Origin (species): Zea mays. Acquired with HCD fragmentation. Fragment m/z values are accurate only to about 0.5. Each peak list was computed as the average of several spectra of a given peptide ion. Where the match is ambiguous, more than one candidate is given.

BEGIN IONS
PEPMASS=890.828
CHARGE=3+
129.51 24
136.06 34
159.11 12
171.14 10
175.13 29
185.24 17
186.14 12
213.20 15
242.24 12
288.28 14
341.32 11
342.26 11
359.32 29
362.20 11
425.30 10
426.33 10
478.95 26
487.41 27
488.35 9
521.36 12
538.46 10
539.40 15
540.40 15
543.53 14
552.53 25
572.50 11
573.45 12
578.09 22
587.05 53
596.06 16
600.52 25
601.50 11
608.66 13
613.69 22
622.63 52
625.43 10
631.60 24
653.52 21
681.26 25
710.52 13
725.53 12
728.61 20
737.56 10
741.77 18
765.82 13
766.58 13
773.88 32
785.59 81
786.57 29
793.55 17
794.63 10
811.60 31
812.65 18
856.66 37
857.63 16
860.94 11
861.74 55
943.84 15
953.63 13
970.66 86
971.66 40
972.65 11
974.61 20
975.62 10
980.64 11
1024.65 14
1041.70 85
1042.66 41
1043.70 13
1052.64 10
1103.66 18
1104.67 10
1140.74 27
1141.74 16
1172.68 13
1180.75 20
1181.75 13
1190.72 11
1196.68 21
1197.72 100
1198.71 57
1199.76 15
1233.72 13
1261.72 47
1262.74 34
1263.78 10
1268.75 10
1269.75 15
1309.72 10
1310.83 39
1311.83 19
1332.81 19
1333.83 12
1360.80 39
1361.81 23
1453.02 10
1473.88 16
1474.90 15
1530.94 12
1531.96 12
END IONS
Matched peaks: 136.06 (imm. Y), 175.13 (y1), 185.24 (b3++), 242.24 (a2), 288.28 (y2), 341.32 (a3 or y3-H2O), 359.32 (y3), 487.41 (y4), 488.35 (y4 13C), 521.36 (y10++), 540.40 (b5), 552.53 (b10++), 596.06 (b11++), 600.52 (y5), 601.50 (y5 13C), 631.60 (b12++), 653.52 (b6), 681.26 (b13++), 710.52 (b7), 728.61 (y6 or b14-H2O++), 737.56 (b14++), 785.59 (y7), 786.57 (y7 13C), 793.55 (b8-H2O), 794.63 (b8-H2O 13C), 811.60 (b8), 812.65 (b8 13C), 856.66 (y8), 857.63 (y8 13C), 943.84 (b19++), 953.63 (y9-NH3), 970.66 (y9), 971.66 (y9 13C), 974.61 (b9), 975.62 (b9 13C), 1024.65 (y10-NH3), 1041.70 (y10), 1042.66 (y10 13C), 1103.66 (b10), 1104.67 (b10 13C), 1140.74 (y11), 1141.74 (y11 13C), 1172.68 (b11-H2O), 1180.75 (y12-NH3), 1181.75 (y12-NH3 13C), 1190.72 (b11), 1197.72 (y12), 1198.71 (y12 13C), 1233.72 (a12), 1261.72 (b12), 1262.74 (b12 13C), 1310.83 (y13), 1311.83 (y13 13C), 1360.80 (b13), 1361.81 (b13 13C), 1473.88 (b14), 1474.90 (b14 13C), 1530.94 (b15), 1531.96 (b15 13C)
Likeliest peptide: RIVGNIGTYESAVLGVANAGQLQALR [near certain]
Matched intensity: 69%; Order not fixed by the main ion series: R1-V3, G4-N5, G20-Q21